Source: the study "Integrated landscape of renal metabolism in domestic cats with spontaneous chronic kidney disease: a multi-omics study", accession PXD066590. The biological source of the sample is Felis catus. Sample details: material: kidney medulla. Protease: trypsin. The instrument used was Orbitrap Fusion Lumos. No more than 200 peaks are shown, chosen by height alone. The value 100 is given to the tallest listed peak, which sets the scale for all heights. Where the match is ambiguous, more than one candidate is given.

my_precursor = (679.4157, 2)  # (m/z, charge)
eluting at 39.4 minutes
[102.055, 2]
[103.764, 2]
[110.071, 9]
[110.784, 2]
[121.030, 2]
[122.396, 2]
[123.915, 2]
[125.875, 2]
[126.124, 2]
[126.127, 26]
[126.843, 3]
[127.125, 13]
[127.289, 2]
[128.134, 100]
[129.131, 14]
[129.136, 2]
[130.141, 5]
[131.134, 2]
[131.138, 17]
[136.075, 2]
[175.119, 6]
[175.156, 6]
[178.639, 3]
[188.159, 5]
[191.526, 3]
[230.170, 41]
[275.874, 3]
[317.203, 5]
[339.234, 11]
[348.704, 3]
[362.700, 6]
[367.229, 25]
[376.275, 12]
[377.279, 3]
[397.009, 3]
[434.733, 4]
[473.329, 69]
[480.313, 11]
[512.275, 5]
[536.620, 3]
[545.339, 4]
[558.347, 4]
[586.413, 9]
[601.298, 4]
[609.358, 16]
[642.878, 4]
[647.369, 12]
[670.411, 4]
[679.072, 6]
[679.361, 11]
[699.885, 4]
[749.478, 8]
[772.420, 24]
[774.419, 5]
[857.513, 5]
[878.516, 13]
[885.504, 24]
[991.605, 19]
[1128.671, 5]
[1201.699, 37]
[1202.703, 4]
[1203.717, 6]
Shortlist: {"[+229.1629]-HLEYLPK[+229.1629]": 0.99}
Chemical formula: C59[13C]8H106N12[15N]2O15 | Matched intensity: 73% | Neutral mass: 1356.817 Da
Fragment annotation: tag reporter 128.134, y2 473.329, cleaved tag 230.170, tag reporter 126.127, b1 367.229, b5 885.504, b4 772.420, y6 991.605, tag reporter 131.138, b3 609.358, tag reporter 129.131, y5 878.516, tag reporter 127.125, y1 376.275, b2 480.313, a1 339.234, y3 586.413, Imm-H 110.071, y4 749.478, tag reporter 130.141, a5 857.513, precursor-H2O++ 670.411, y1 isotope 377.279, tag reporter 126.124, Imm-Y 136.075, tag reporter 131.134, Imm-E 102.055, tag reporter 129.136